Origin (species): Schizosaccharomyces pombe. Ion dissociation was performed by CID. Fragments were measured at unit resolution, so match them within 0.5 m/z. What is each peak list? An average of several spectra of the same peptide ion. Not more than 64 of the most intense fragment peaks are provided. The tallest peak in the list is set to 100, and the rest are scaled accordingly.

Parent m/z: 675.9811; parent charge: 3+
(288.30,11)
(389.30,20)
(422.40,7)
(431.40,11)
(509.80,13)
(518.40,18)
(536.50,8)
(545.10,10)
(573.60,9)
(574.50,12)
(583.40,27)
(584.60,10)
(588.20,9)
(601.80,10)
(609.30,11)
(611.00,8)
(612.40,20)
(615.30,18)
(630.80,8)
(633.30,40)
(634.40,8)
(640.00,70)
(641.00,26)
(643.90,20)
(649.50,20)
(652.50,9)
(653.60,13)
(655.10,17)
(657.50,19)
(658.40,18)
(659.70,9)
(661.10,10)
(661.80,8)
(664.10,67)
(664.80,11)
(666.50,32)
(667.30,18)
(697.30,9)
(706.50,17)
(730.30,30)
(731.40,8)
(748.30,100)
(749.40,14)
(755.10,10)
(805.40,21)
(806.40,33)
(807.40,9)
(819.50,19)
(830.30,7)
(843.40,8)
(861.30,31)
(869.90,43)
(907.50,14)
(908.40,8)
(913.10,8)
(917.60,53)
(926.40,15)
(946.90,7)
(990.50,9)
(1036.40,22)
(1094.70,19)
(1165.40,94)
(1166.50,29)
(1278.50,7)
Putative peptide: FPGFDIETEELDDETLR (prob. 99%)
PTMs: none | Monoisotopic mass: 2024.9215 Da | Bonds covered: 10 of 16 | Stretches of unproven order: F1-E7
Interpreted peaks: 288.30 is y2, 389.30 is y3, 509.80 is b9-18^2, 518.40 is y4, 583.40 is b10^2, 611.00 is y10^2, 615.30 is y5-18, 630.80 is b11-18^2, 633.30 is y5, 634.40 is y5 isotope, 640.00 is b11^2, 666.50 is y11-18^2, 697.30 is b12^2, 730.30 is y6-18, 731.40 is y6-18 isotope, 748.30 is y6, 749.40 is y6 isotope, 755.10 is b13^2, 806.40 is b7, 807.40 is b7 isotope, 819.50 is b14^2, 843.40 is y7-18, 861.30 is y7, 869.90 is b15^2, 907.50 is b8, 908.40 is b8 isotope, 917.60 is b16-18^2, 926.40 is b16^2, 990.50 is y8, 1036.40 is b9, 1165.40 is b10, 1166.50 is b10 isotope, 1278.50 is b11